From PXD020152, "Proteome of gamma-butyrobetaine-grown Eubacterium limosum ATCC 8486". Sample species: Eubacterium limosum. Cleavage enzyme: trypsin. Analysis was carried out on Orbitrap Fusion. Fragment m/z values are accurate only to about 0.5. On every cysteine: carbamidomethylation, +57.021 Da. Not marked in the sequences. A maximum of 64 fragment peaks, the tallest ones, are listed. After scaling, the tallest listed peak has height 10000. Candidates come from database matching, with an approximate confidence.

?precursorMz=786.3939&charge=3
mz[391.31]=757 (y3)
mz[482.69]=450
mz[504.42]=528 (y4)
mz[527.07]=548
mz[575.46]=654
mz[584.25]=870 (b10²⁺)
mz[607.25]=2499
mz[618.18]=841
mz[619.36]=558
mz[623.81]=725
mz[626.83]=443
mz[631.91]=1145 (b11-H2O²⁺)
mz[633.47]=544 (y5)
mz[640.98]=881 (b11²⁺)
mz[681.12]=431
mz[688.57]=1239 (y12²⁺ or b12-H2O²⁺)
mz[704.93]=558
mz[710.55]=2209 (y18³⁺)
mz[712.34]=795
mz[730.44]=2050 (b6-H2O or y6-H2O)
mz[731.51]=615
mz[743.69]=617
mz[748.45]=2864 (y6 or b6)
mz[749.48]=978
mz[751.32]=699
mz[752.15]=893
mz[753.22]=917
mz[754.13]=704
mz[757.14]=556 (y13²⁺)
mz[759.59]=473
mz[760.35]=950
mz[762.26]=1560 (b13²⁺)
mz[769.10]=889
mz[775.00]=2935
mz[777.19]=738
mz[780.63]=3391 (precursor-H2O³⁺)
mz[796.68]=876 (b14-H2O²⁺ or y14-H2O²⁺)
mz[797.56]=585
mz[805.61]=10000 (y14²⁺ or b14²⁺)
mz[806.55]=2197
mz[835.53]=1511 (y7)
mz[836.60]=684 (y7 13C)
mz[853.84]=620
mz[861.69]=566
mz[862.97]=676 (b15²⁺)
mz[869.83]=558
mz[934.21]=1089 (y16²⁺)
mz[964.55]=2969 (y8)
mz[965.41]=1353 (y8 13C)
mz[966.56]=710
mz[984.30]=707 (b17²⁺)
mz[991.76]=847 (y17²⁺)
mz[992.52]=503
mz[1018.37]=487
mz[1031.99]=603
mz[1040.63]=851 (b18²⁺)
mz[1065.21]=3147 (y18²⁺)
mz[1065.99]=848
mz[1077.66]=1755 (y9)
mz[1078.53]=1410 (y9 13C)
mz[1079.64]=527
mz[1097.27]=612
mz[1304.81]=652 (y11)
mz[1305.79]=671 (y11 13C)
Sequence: EVFDKEPHANLLESDELLMK
Confidence in the match: 99%
PTMs: none; Formula: C104H165N25O35S; Mass error: -0.9 ppm; Backbone bonds with an ion: 13 of 19; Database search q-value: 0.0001; Precursor neutral mass: 2356.160 Da